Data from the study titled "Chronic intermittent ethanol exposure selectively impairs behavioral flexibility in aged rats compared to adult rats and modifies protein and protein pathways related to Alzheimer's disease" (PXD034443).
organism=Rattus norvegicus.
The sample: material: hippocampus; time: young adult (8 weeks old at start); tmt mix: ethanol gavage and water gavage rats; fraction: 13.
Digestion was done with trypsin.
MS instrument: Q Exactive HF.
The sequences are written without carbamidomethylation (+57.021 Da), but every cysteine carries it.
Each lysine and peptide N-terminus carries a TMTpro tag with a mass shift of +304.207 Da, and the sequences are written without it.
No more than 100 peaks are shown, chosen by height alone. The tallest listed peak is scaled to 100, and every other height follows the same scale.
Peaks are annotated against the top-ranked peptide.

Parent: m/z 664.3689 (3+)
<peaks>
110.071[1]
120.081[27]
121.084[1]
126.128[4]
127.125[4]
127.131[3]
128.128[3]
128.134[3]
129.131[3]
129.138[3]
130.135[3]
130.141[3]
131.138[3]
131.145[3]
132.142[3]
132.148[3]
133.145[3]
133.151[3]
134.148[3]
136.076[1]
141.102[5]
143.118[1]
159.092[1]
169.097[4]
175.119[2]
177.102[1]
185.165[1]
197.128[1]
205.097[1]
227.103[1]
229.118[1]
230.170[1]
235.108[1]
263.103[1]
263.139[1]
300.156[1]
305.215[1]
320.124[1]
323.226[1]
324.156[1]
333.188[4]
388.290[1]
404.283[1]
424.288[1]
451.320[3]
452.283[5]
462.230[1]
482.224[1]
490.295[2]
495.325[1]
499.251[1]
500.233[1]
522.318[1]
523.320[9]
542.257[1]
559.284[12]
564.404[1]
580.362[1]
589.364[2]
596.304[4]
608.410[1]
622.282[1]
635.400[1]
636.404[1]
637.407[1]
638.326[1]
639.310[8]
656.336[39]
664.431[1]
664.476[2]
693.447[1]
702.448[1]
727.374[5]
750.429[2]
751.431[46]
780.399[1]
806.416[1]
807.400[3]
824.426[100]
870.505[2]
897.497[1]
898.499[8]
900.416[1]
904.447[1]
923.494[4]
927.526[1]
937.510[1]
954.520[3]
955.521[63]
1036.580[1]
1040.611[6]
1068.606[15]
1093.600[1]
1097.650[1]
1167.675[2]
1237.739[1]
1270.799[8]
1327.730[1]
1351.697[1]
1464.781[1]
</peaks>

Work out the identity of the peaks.
824.426 = y8+ | 955.521 = b6+ | 751.431 = b4+ | 656.336 = y6+ | 120.081 = F immonium | 1068.606 = b7+ | 559.284 = y5+ | 523.320 = b2+ | 898.499 = b5+ | 639.310 = y6-NH3+ | 1040.611 = a7+ | 452.283 = b1+ | 727.374 = y7+ | 141.102 = internal PA-CO | 169.097 = internal PA | 333.188 = y3+ | 923.494 = y9+ | 126.128 = reporter | 127.125 = reporter | 132.148 = reporter | 133.145 = reporter | 130.141 = reporter | 127.131 = reporter | 128.134 = reporter | 128.128 = reporter | 131.145 = reporter | 131.138 = reporter | 129.131 = reporter | 129.138 = reporter | 130.135 = reporter | 134.148 = reporter | 133.151 = reporter | 132.142 = reporter | 807.400 = y8-NH3+ | 175.119 = y1+ | 1167.675 = b8+ | 870.505 = a5+ | 305.215 = whole tag | 229.118 = internal LD | 235.108 = internal DF-CO | 205.097 = internal FG | 263.103 = internal DF | 937.510 = b6-H2O+ | 636.404 = b3+ | 320.124 = internal DFG | 121.084 = F immonium isotope | 324.156 = internal PPE | 542.257 = y5-NH3+ | 424.288 = a1+ | 608.410 = a3+ | 806.416 = y8-H2O+ | 637.407 = b3+ isotope | 462.230 = y4+ | 927.526 = a6+ | 1093.600 = y11+ | 300.156 = internal ALD | 638.326 = y6-H2O+ | 482.224 = internal PPEGT | 495.325 = a2+ | 227.103 = internal PE | 1036.580 = y10+ | 197.128 = internal VP | 177.102 = internal FG-CO

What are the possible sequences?
1. FALDFGLVPAPPEGTR (99%)